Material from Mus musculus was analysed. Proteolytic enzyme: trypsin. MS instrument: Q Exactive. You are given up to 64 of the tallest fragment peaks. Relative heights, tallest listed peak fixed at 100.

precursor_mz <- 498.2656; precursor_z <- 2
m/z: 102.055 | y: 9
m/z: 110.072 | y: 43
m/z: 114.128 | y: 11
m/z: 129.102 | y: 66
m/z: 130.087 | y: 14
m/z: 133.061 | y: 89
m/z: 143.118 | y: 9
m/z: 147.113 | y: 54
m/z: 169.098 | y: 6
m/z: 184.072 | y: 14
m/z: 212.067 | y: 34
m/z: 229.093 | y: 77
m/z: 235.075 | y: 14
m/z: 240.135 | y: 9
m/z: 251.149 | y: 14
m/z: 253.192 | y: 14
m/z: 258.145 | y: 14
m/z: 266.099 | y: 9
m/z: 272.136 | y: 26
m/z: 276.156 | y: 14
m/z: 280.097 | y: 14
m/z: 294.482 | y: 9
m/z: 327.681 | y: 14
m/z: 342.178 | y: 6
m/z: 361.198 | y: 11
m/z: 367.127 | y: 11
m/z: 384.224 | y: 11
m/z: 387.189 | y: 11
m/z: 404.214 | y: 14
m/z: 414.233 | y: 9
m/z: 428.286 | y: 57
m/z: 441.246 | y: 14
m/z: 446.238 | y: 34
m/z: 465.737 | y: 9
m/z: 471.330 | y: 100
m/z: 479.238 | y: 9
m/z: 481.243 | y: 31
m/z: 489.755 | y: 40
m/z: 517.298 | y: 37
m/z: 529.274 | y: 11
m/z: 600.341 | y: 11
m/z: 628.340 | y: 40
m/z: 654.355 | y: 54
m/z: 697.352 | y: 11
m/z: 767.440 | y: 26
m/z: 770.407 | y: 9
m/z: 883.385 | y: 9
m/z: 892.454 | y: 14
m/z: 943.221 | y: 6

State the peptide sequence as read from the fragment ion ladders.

Precursor m/z = 498.2656, charge = 2+, neutral mass = 994.517 Da.

y ions: C-terminus first, starting mass water plus a proton (19.018):
y1 147.113: +128.095 = K
y2 276.156: +129.043 = E
y3 404.214: +128.058 = Q
y4 517.298: +113.084 = L/I
y5 654.355: +137.057 = H
y6 767.440: +113.085 = L/I
Final y -> MH+: 228.08 = a gap that may be M + P, or N + N (this step gives no order)

b series, read from the N-terminus, beginning at a proton (1.007):
b2 229.093: +228.086 = a gap that may be M + P, or N + N (this step gives no order)
b3 342.178: +113.085 = L/I
b4 479.238: +137.060 = H

These singly charged ions give only part of the sequence: (228.086 Da)LHLQEK. L stands for leucine or isoleucine, which have the same mass.

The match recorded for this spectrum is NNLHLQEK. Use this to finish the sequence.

- NN: calculated 228.086, observed 228.086
Total: 994.520 Da calculated, 994.517 Da from the precursor.

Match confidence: 99%
Labelled peaks:
- b2, 229.093
- y1-H2O, 129.102
- y1, 147.113
- y5, 654.355
- immonium H, 110.072
- prec-NH3++, 489.755
- y4, 517.298
- b2-NH3, 212.067
- y6, 767.440
- y1-NH3, 130.087
- int(LH), 251.149
- y2-H2O, 258.145
- y2, 276.156
- y5++, 327.681
- y3, 404.214
- y7++, 441.246
- y6++, 384.224
- y3-NH3, 387.189
- immonium E, 102.055
- b4, 479.238
- b3, 342.178